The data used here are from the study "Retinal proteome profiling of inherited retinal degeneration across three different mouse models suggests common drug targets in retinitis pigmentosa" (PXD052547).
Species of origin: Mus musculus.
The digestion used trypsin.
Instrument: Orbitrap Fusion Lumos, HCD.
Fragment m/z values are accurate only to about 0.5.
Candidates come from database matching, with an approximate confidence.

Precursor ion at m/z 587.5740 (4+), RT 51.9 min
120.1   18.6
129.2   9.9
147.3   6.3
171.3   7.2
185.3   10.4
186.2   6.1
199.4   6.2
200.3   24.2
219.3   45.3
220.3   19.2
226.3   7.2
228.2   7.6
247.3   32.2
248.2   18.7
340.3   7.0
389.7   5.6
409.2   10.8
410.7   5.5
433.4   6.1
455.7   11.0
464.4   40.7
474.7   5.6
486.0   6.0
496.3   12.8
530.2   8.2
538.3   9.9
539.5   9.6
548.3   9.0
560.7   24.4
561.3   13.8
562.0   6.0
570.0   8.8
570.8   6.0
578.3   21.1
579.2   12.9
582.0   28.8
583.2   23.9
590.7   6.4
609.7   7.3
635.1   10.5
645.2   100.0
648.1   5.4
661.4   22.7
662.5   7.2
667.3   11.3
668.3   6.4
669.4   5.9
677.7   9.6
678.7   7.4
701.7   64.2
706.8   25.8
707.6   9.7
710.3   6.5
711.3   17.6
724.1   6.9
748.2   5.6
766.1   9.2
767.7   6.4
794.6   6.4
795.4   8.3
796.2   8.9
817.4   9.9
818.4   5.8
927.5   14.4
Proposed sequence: RLEAELAAHEPAIQGVLDTGKK via the M+1 peak
Estimated probability: 0.65
Next best: RLEAELAAHEPAIQ(+0.98)GVLDTGKK, 0.10
Deamidation and a 13C precursor both add about 1 Da.
Precursor neutral mass: 2346.267 Da (M+1 peak)
Explained peaks (first sequence):
120.1   18.6 "n/a"
129.2   9.9 "a1 or y1-H2O"
147.3   6.3 "n/a"
171.3   7.2 "n/a"
185.3   10.4 "n/a"
186.2   6.1 "n/a"
199.4   6.2 "n/a"
200.3   24.2 "b3^2"
219.3   45.3 "n/a"
220.3   19.2 "n/a"
226.3   7.2 "n/a"
228.2   7.6 "n/a"
247.3   32.2 "n/a"
248.2   18.7 "n/a"
340.3   7.0 "n/a"
389.7   5.6 "n/a"
409.2   10.8 "y8^2"
410.7   5.5 "n/a"
433.4   6.1 "y4"
455.7   11.0 "n/a"
464.4   40.7 "n/a"
474.7   5.6 "n/a"
486.0   6.0 "n/a"
496.3   12.8 "b9^2"
530.2   8.2 "n/a"
538.3   9.9 "n/a"
539.5   9.6 "n/a"
548.3   9.0 "y5"
560.7   24.4 "n/a"
561.3   13.8 "n/a"
562.0   6.0 "n/a"
570.0   8.8 "n/a"
570.8   6.0 "n/a"
578.3   21.1 "n/a"
579.2   12.9 "n/a"
582.0   28.8 "n/a"
583.2   23.9 "n/a"
590.7   6.4 "n/a"
609.7   7.3 "n/a"
635.1   10.5 "n/a"
645.2   100.0 "b12^2"
648.1   5.4 "n/a"
661.4   22.7 "y6"
662.5   7.2 "y6 13C"
667.3   11.3 "n/a"
668.3   6.4 "n/a"
669.4   5.9 "n/a"
677.7   9.6 "n/a"
678.7   7.4 "n/a"
701.7   64.2 "b13^2"
706.8   25.8 "n/a"
707.6   9.7 "n/a"
710.3   6.5 "n/a"
711.3   17.6 "n/a"
724.1   6.9 "n/a"
748.2   5.6 "n/a"
766.1   9.2 "n/a"
767.7   6.4 "n/a"
794.6   6.4 "n/a"
795.4   8.3 "n/a"
796.2   8.9 "n/a"
817.4   9.9 "y8"
818.4   5.8 "y8 13C"
927.5   14.4 "y9-H2O"